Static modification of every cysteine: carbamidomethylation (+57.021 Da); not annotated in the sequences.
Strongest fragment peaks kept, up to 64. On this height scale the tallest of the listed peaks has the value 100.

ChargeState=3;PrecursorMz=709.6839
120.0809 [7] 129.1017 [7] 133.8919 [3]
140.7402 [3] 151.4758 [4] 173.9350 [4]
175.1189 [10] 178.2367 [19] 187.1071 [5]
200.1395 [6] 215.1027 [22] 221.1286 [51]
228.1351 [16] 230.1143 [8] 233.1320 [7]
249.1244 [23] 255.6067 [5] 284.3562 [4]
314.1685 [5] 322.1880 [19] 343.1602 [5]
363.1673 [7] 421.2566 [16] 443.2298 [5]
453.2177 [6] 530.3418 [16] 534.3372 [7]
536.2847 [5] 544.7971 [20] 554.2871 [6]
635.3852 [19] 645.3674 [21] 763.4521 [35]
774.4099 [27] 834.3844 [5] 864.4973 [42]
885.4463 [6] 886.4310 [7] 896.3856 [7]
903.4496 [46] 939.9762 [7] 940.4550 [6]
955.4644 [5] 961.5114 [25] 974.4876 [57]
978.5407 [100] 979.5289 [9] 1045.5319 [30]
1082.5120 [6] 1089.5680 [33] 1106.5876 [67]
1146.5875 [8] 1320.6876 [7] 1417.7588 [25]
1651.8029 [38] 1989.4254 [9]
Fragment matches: Imm-F (120.0809) | y1-H2O (129.1017) | a2 (221.1286) | b2 (249.1244) | internal DQV (343.1602) | b3 (363.1673) | y7-H2O++ (443.2298) | y4 (530.3418) | y5 (645.3674) | y6 (774.4099) | b7 (834.3844) | y7-H2O (885.4463) | y7-NH3 (886.4310) | y7 (903.4496) | y16++ (939.9762) | y8 (974.4876) | y9 (1045.5319) | b9 (1082.5120) | y10 (1146.5875) | y14 (1651.8029)
Proposed peptide: TFNIKN(deam)DFTAAEEDQVRK (prob. 0.90)
Calculated mass: 2126.0280 Da | Precursor error: +0.9 ppm | Share of listed intensity explained: 39% | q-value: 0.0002 | Species: Spodoptera frugiperda

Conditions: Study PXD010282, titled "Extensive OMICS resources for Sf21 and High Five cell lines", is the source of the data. Species in the dataset: Spodoptera frugiperda and Trichoplusia ni. Sample details: strain: High Five; material: cells; extract: tryptic peptides, high pH reversed-phase prefractionated; method: MaxQuant Andromeda peak list, HCD FTMS. The digestion used trypsin. The peak lists were processed by MaxQuant, which moves fragments of known charge to their 1+ m/z.